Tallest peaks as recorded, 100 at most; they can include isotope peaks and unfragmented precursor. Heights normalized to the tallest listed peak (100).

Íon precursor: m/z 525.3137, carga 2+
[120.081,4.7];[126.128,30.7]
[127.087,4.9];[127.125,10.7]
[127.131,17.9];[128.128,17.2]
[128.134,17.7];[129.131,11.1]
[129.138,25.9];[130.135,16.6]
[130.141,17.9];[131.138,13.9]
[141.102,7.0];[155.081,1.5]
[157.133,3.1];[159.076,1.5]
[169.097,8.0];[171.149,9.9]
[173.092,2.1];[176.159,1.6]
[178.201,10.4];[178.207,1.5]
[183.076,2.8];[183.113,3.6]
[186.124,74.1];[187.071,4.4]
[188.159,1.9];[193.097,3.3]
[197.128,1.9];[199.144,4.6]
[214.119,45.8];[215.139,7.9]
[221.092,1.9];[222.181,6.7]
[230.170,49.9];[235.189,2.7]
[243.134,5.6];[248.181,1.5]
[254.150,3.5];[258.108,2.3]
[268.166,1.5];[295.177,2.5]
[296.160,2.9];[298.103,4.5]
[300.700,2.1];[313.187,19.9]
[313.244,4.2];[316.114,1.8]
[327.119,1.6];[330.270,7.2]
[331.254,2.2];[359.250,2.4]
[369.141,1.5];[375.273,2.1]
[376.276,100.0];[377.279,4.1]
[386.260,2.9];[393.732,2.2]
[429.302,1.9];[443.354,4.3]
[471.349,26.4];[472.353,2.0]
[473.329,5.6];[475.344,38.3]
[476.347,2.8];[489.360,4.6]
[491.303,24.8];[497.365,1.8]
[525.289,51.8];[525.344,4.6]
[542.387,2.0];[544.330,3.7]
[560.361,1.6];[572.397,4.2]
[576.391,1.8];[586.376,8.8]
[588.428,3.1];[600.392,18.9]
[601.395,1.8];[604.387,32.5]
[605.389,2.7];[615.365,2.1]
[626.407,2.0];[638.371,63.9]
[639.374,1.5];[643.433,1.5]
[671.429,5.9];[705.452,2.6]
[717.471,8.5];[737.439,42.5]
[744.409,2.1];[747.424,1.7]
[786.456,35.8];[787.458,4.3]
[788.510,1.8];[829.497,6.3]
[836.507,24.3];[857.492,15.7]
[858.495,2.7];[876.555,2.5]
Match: NVVVFDK(tmt)
Estimated confidence: secure
Molecular formula: C46[13C]4H81N10[15N]O13 | Calculated monoisotopic mass: 1048.6120 Da | Mass error: +0.8 ppm | Backbone bonds with an ion: 5 of 6 | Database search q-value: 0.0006 | From protein: Pre-mRNA-processing factor 19 (Prpf19, Q99KP6) | Taxon: Mus musculus | Precursor neutral mass: 1048.613 Da
Annotation: 376.28 y1, 491.30 y2, 638.37 y3, 737.44 y4, 836.51 y5, 214.12 b2, 313.19 b3, 359.25 y1-17, 295.18 b3-18, 296.16 b3-17, 186.12 a2, 171.15 internal VV-28, 199.14 internal VV, 120.08 F immonium, 230.17 tag ion, 126.13 reporter ion, 127.13 reporter ion, 127.13 reporter ion, 128.13 reporter ion, 128.13 reporter ion, 129.13 reporter ion, 129.14 reporter ion, 130.14 reporter ion, 130.14 reporter ion, 131.14 reporter ion, 377.28 y1 13C, 639.37 y3 13C

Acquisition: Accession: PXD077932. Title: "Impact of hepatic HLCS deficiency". Taxon: Mus musculus. Experimental condition: run type: fraction series; material: liver; genotype: Hlcs floxed; time: 24 h fasted; tmt mix: eGFP-injected control and iCre-injected Hlcs liver knockout; fraction: 15. For digestion, trypsin was used. Data were collected with HCD fragmentation on Orbitrap Fusion Lumos.